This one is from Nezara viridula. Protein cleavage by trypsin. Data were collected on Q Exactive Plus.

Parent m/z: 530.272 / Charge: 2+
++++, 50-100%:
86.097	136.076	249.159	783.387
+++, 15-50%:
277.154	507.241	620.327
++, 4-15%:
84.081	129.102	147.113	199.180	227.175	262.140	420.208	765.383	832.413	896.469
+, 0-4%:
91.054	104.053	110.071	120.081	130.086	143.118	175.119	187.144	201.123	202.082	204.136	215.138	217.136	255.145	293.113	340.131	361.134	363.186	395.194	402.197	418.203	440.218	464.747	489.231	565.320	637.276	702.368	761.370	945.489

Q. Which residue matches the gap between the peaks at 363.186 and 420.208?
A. The residue mass of glycine (G) is 57.021, which matches the gap of 57.022.

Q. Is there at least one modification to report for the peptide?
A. No, there is none to report.

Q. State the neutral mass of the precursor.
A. Evaluating 2 × (m/z − 1.00728) gives 1058.529 Da.

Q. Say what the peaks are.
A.
y1: 147.113
y2: 262.140
y3: 363.186
y4: 420.208
y5: 507.241
y6: 620.327
y7: 783.387
y8: 896.469
b2: 277.154
b3: 440.218
y1-H2O: 129.102
y1-NH3: 130.086
y4-H2O: 402.197
y5-H2O: 489.231
y7-H2O: 765.383
a2: 249.159
internal LS: 201.123
internal SGTD: 361.134
Imm-K-NH3: 84.081
Imm-L/I: 86.097
Imm-Y: 136.076

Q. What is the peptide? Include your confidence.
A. {"YIYLSGTDK": 0.99}